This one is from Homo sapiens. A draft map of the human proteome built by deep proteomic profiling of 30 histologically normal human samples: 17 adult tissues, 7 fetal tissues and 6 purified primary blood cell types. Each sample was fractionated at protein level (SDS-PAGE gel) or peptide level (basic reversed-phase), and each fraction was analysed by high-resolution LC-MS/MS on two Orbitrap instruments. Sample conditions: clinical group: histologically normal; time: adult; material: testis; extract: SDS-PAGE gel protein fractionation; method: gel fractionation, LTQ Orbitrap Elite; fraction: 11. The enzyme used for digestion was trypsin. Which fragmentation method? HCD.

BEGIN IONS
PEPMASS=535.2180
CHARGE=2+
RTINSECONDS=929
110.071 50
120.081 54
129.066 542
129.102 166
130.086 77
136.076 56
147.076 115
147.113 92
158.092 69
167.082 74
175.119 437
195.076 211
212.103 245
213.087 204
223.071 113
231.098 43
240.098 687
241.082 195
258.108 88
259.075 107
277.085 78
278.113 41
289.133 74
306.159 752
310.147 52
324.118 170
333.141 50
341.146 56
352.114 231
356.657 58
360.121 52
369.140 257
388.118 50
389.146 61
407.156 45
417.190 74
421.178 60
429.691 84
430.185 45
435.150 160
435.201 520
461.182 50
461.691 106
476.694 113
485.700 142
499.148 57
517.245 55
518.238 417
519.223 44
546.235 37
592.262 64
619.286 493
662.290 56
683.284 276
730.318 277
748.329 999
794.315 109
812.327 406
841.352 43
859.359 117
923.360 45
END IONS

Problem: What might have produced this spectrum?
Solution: EQEM[+15.9949]TEMR - 99%

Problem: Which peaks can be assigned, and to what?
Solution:
175.119,y(1)
306.159,y(2)
435.201,y(3)
683.284,y(5)
812.327,y(6)
258.108,b(2)
158.092,y(1)-17
289.133,y(2)-17
417.190,y(3)-18
518.238,y(4)-18
519.223,y(4)-17
619.286,y(5)-64
333.141,y(5)-18^2
748.329,y(6)-64
794.315,y(6)-18
923.360,y(7)-17
461.691,y(7)-18^2
240.098,b(2)-18
241.082,b(2)-17
369.140,b(3)-18
213.087,internal TE-18
231.098,internal TE
259.075,internal EM[+15.9949]-18
277.085,internal EM[+15.9949]

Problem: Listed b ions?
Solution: b2.

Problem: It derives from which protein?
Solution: Lamin-B2 (LMNB2, Q03252), residues 357 to 364.

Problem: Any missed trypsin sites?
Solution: No site was missed.